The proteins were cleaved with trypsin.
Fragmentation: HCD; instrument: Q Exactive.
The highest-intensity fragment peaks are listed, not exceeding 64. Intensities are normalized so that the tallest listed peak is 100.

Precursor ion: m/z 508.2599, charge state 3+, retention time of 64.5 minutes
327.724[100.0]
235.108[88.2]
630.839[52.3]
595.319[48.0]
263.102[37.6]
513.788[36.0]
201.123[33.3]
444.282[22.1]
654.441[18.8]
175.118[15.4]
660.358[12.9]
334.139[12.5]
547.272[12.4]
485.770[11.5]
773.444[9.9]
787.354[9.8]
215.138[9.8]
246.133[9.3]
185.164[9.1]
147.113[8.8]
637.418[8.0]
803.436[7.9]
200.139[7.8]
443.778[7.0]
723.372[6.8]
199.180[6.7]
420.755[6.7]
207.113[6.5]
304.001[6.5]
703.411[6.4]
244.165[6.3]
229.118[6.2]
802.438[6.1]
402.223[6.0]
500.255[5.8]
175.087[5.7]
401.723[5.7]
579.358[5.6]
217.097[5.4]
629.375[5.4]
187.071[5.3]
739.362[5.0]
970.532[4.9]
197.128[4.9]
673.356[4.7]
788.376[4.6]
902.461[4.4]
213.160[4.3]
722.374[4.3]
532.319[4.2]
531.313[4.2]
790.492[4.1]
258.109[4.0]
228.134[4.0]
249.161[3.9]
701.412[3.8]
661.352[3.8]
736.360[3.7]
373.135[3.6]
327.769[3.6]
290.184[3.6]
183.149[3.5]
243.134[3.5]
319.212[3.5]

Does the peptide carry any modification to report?
Nope.

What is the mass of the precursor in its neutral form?
Taking the proton mass 1.00728 off the m/z and then multiplying by 3 gives 1521.758 Da.

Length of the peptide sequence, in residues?
13 residues.

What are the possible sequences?
DFAYGEADPLIRR (confidence 99%)

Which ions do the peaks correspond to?
327.724 is y5++; 235.108 is a2; 630.839 is y11++; 595.319 is y10++; 263.102 is b2; 513.788 is y9++; 654.441 is y5; 175.118 is y1; 334.139 is b3; 637.418 is y5-NH3; 420.755 is y7++; 187.071 is internal GE; 258.109 is internal GEA; 373.135 is internal GEAD; 319.212 is y5-NH3++

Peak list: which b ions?
b2 and b3.

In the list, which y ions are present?
y1, y5, y7, y9, y10 and y11.

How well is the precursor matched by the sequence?
The calculated m/z comes out at 508.2598, for an error of +0.2 ppm.

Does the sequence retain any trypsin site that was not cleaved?
Yes, 1; the enzyme did not cut after R12.